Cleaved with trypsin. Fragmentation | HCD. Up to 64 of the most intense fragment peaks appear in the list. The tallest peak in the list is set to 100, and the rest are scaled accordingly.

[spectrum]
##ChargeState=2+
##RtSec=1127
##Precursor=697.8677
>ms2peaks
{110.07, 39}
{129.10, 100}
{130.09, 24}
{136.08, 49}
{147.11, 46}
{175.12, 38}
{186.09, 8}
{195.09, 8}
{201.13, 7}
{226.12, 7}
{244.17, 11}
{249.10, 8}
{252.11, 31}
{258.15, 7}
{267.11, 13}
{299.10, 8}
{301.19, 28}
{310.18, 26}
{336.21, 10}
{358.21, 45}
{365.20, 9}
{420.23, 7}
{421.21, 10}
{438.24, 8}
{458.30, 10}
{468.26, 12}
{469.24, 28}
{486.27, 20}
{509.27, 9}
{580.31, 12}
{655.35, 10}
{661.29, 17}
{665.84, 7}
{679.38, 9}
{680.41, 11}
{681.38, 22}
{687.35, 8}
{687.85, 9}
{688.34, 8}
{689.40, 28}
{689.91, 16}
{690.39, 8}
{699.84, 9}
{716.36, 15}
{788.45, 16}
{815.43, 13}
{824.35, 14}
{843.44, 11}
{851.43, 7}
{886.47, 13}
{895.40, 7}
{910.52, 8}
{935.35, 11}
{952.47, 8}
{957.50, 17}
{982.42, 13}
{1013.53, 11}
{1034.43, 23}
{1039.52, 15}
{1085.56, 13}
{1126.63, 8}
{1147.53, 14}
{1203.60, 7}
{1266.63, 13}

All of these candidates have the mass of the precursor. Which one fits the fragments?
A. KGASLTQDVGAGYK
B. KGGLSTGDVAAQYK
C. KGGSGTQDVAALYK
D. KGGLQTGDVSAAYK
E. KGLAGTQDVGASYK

Candidate B, KGGLSTGDVAAQYK. Matched b and y ions per candidate: 6 for A, 15 for B, 4 for C, 5 for D and 4 for E.

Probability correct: 0.99
Peaks accounted for: {"147.11": "y1", "310.18": "y2", "438.24": "y3", "509.27": "y4", "580.31": "y5", "679.38": "y6", "851.43": "y8", "952.47": "y9", "1039.52": "y10", "1266.63": "y13", "716.36": "b8", "815.43": "b9", "886.47": "b10", "957.50": "b11", "1085.56": "b12", "129.10": "y1-18", "130.09": "y1-17", "420.23": "y3-18", "421.21": "y3-17", "226.12": "b3-17", "258.15": "internal GLS", "136.08": "imm. Y"}